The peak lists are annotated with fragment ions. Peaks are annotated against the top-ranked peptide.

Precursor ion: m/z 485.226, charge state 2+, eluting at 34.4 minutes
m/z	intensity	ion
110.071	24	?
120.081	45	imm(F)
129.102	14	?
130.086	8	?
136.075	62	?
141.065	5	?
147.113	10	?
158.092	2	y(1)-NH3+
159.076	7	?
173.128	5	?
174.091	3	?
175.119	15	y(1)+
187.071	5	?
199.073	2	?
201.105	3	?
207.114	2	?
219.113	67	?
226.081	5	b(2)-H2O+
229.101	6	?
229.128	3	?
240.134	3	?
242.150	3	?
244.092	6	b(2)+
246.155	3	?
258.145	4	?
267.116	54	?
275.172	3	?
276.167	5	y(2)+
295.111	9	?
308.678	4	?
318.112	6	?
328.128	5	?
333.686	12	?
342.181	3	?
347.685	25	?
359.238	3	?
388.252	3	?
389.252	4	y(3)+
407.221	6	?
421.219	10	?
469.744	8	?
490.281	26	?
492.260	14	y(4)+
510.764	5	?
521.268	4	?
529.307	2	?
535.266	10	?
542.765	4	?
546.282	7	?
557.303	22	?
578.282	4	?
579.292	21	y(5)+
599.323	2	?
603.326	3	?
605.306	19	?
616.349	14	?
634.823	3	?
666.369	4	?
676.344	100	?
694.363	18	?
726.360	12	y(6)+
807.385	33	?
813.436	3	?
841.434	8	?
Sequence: ENFSCLTR
Confidence: strong, 95%
Also possible: none found
Modifications: none
Chemical formula: C40H64N12O14S
Intensity explained: 16%
Cleavages seen: 6 of 7
Neutral mass: 968.437 Da
Order taken from the database: E1-N2

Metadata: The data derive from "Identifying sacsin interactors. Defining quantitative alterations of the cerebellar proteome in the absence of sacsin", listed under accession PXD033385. The study covers Homo sapiens and Mus musculus. Sample conditions: strain: C57BL/6; material: cerebellum; genotype: wild type; extract: whole tissue lysate (8 M urea); method: Orbitrap Exploris 480. For digestion, trypsin was used. The method of fragmentation was HCD.